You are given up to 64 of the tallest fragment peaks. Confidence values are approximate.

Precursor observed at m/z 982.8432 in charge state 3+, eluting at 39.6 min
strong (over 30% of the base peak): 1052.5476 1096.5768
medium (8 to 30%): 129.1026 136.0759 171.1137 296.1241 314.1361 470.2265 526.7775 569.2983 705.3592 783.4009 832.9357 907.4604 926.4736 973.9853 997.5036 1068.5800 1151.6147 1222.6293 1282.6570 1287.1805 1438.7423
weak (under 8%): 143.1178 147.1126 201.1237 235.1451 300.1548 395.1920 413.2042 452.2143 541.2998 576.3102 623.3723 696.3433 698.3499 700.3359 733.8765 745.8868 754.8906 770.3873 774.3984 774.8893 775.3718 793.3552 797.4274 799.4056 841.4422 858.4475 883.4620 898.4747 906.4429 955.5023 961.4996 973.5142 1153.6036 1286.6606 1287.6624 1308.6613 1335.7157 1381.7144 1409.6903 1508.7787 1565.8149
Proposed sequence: AVEAGADRINVPDTVGVMVPNSMSYLIK
Certainty: almost certain, 99%
Modifications: none; Theoretical neutral mass: 2945.4991 Da; Error: +3.0 ppm; Bonds covered: 17 of 27; Protein match: 2-isopropylmalate synthase (leuA, Q6LYC8); Location: 173-200; Protein's organism: Methanococcus maripaludis; Residues whose order the peaks leave open: A1-V2, A4-R8, P12-D13, S22-M23, S24-I27
Fragment assignments: 147.1126 -> y1; 623.3723 -> y5; 841.4422 -> y7; 955.5023 -> y8; 1052.5476 -> y9; 526.7775 -> y9²⁺; 1151.6147 -> y10; 576.3102 -> y10²⁺; 1282.6570 -> y11; 1381.7144 -> y12; 1438.7423 -> y13; 171.1137 -> b2; 300.1548 -> b3; 770.3873 -> b8; 883.4620 -> b9; 997.5036 -> b10; 1096.5768 -> b11; 1308.6613 -> b13; 1409.6903 -> b14; 705.3592 -> b14²⁺; 1508.7787 -> b15; 754.8906 -> b15²⁺; 1565.8149 -> b16; 783.4009 -> b16²⁺; 832.9357 -> b17²⁺; 129.1026 -> y1-H2O; 696.3433 -> b14-H2O²⁺; 745.8868 -> b15-H2O²⁺; 774.3984 -> b16-H2O²⁺; 774.8893 -> b16-NH3²⁺; 143.1178 -> a2; 1068.5800 -> a11; 201.1237 -> int(TV); 296.1241 -> int(PDT-H2O); 314.1361 -> int(PDT); 413.2042 -> int(VPDT); 470.2265 -> int(PDTVG); 569.2983 -> int(PDTVGV); 136.0759 -> Imm-Y

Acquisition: Species in the dataset: Nitratidesulfovibrio vulgaris str. Hildenborough and Methanococcus maripaludis S2. Conditions of this sample: treatment: monoculture; material: whole cells; medium: CCMA medium, anaerobic, 37 °C; time: stationary phase. The protease here was trypsin. Fragmentation by HCD; spectra measured on Orbitrap Exploris 480.